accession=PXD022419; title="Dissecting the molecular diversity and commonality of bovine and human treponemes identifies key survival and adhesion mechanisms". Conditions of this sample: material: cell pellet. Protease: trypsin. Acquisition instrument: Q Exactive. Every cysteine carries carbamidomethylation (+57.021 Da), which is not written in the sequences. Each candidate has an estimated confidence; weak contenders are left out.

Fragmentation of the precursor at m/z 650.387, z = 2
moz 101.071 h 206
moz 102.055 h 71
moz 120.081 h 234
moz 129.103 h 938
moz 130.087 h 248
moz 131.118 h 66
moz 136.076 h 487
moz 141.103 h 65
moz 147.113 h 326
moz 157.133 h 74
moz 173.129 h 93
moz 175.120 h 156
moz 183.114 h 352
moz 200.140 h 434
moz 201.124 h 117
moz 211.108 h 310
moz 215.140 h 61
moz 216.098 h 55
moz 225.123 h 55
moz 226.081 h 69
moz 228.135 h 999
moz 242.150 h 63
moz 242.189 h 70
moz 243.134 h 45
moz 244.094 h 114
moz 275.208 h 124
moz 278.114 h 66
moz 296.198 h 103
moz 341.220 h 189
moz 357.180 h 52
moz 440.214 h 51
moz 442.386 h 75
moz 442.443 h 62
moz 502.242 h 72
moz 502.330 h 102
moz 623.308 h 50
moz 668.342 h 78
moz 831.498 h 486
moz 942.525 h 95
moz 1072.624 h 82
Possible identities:
- LNLQSLENLKK - 0.99
Formula: C57H102N16O18 | Bonds covered: 5 of 10 | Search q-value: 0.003 | Residues whose order the peaks leave open: L1-N2, S5-L9
Assigned peaks:
Imm-Q	101.071
Imm-E	102.055
y_1-H2O	129.103
y_1-NH3	130.087
y_1	147.113
int SL-CO	173.129
int SL-H2O	183.114
a_2	200.140
int SL	201.124
b_2-NH3	211.108
int LE-CO	215.140
int QS	216.098
int LE-H2O	225.123
int EN-H2O	226.081
b_2	228.135
int LQ	242.150
int LK	242.189
int LE	243.134
int EN	244.094
y_2	275.208
b_3	341.220
int LEN	357.180
y_7	831.498
y_8-NH3	942.525